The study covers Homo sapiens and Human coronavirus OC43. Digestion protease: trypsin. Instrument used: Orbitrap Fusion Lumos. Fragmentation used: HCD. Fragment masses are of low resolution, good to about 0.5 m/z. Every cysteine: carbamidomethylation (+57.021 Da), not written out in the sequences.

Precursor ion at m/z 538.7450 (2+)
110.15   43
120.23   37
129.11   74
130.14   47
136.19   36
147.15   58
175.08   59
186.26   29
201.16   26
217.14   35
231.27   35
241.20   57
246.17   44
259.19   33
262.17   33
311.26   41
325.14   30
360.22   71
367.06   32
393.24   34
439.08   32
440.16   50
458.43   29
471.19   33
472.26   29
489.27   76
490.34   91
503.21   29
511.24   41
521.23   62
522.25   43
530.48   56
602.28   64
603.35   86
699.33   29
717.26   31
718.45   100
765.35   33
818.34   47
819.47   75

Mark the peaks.
y1 175.08, y2 246.17, y4 489.27, y5 602.28, y7 818.34, b2 259.19, a2 231.27, y3 or b3 360.22, b6-H2O or y6-H2O 699.33, y6 or b6 717.26

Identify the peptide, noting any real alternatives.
{"EETDLENAR": "near certain, 99%"}

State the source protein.
Cytoplasmic dynein 2 intermediate chain 1 (DYNC2I1, Q8WVS4, Homo sapiens), residues 358 to 366.

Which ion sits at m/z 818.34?
The peak at m/z 818.34 is y7: the last 7 residues (TDLENAR), charge 1+.